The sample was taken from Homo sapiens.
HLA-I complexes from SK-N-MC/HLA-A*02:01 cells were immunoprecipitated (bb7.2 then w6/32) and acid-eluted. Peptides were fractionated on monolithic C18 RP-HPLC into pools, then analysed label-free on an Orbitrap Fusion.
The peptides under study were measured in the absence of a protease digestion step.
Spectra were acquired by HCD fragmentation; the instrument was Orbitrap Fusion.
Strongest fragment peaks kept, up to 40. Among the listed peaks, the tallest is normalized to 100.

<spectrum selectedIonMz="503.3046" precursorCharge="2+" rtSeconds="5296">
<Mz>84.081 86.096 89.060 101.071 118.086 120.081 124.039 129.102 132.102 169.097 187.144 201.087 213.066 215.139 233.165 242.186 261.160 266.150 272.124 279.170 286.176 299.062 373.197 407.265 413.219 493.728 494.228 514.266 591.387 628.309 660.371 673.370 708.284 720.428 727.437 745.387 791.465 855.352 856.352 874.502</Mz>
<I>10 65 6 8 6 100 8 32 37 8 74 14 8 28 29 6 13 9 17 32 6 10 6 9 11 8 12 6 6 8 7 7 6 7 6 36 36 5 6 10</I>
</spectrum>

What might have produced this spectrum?
TLAEALKFI
Certainty: 0.99

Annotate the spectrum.
  84.081 imm K-NH3
  86.096 imm L/I
  120.081 imm F
  132.102 y1
  187.144 a2
  201.087 internal AE
  215.139 b2
  242.186 internal LK
  261.160 y2-H2O
  272.124 internal AEA
  279.170 y2
  286.176 b3
  407.265 y3
  591.387 y5
  720.428 y6
  727.437 b7
  791.465 y7
  874.502 b8

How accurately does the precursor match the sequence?
Expected m/z 503.3026; deviation +4.0 ppm.

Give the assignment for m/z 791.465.
m/z 791.465 represents y7, namely the last 7 residues (AEALKFI), charge 1+.

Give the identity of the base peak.
The peak at m/z 120.081 is the ion imm F, which here means the immonium ion of phenylalanine.